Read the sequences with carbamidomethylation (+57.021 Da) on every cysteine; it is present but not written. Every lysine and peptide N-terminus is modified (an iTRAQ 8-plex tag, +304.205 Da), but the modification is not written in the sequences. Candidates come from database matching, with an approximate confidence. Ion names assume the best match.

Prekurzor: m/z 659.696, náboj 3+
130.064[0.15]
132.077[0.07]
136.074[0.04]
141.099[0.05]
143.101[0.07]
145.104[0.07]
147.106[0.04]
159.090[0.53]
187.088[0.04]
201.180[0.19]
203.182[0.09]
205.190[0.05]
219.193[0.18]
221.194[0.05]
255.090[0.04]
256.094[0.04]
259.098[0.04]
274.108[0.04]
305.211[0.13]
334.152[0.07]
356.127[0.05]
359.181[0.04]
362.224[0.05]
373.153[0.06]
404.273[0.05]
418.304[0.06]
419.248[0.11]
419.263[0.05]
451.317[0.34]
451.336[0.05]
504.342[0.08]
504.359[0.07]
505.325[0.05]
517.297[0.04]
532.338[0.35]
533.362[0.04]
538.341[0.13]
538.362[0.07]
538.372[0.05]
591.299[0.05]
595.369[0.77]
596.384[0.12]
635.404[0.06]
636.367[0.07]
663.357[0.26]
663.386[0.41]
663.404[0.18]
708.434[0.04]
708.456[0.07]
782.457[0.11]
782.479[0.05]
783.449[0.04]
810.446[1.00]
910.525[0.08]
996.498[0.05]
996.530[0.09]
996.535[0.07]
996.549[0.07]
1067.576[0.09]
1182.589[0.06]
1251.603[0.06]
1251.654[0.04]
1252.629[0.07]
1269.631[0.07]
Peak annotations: Imm-W (159.090); tag ion (305.211); internal FW (334.152); internal WAD (373.153); b2 (419.263); y1 (451.317); a3 (504.342); b3 (532.338); y2 (538.341); y3 (595.369); b4 (663.386); y4 (708.456); a5 (782.457); b5 (810.446); y6 (910.525); b6 (996.530); b7 (1067.576); b8 (1182.589); b9-H2O (1251.603); b9 (1269.631)
Putative peptide: GGLMFWADSLGSK (confidence 50%); alternatively GGIMFWADSLGSK (confidence 50%)

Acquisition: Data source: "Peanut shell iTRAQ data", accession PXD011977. Organism(s): Arachis hypogaea. The sample: run type: fraction series; material: shell; extract: high-pH reversed-phase peptide fraction; itraq channels: mixed treatment conditions. Digestion was done with trypsin. The mass spectrometer used for acquisition was TripleTOF 5600.